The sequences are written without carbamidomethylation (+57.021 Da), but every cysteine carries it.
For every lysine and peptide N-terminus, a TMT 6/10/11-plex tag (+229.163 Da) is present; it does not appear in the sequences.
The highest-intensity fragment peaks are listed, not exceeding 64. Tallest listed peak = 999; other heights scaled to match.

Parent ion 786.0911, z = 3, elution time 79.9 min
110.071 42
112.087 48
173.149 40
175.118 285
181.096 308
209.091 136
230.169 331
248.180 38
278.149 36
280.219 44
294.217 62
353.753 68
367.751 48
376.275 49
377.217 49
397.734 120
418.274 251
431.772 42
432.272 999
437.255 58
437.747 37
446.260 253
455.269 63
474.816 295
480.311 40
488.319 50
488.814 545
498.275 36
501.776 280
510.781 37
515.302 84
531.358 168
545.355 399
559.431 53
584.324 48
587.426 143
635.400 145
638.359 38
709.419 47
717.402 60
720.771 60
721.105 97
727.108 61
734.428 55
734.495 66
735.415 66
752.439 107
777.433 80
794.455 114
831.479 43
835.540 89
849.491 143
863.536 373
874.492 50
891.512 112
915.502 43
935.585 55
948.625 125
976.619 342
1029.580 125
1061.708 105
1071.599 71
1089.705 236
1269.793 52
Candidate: KFELLPT(+79.97)PPLS(+79.97)PSRR (prob. 0.98)
Modified residues: phosphorylation on T7 and phosphorylation on S11
Theoretical neutral mass: 2355.2523 Da
Explained intensity: 61%
Bonds covered: 7 of 14
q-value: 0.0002
Protein: Myc proto-oncogene protein (MYC, P01106)
Organism: Homo sapiens
Order taken from the database: P6-S11, P12-R14
Peaks accounted for:
b3^2	432.27
b4^2	488.81
b5^2	545.36
b3	863.54
b4	976.62
tag ion	230.17
y1	175.12
y8-H3PO4^2	446.26
b5	1089.71
b7-H3PO4^2	635.40
b1	587.43
a4	948.63
y7-H3PO4^2	397.73
y7-H3PO4	794.46
y8-H3PO4	891.51
a5	1061.71
a3	835.54
y4	515.30
b2	734.50
b1^2	294.22
a1	559.43
b7-H3PO4	1269.79
imm. R-NH3	112.09
y5-H3PO4	584.32
b2^2	367.75
y4-NH3	498.28

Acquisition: The sample derives from Homo sapiens. Peptides were generated by digestion with trypsin. Acquisition instrument: Q Exactive.